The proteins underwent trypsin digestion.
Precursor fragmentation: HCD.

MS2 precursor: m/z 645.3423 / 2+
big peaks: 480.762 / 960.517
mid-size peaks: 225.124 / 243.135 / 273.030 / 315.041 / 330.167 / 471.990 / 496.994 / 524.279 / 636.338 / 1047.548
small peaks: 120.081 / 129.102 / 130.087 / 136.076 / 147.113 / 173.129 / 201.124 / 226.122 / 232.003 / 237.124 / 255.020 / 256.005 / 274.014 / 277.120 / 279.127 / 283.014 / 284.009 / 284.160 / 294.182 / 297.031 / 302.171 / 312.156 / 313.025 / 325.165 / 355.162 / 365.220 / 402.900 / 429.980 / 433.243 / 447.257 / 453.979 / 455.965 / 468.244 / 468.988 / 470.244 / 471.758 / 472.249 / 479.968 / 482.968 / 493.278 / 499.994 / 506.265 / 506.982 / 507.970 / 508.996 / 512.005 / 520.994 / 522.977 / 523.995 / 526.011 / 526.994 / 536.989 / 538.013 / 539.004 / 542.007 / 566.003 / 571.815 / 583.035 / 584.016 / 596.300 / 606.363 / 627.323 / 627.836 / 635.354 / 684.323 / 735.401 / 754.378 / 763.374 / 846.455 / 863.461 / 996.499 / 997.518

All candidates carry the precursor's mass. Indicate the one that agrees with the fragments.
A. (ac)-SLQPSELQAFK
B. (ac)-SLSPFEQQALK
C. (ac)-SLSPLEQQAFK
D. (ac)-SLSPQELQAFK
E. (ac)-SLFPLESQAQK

Chosen: D ((ac)-SLSPQELQAFK). b and y ions that find a matching peak: 12 for A, 9 for B, 12 for C, 15 for D and 4 for E.

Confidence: very strong, 99%
Annotated peaks:
120.081  immonium F
129.102  y1-H2O
130.087  y1-NH3
147.113  y1
173.129  internal LS-CO
201.124  internal LS
225.124  b2-H2O
243.135  b2
294.182  y2
302.171  a3
312.156  b3-H2O
330.167  b3
355.162  internal PQE
365.220  y3
468.244  internal PQEL
471.758  y8-H2O 2+
472.249  y8-NH3 2+
480.762  y8 2+
493.278  y4
524.279  y9 2+
571.815  y10-H2O 2+
606.363  y5
636.338  parent-H2O 2+
684.323  b6
735.401  y6
863.461  y7
960.517  y8
996.499  b9
1047.548  y9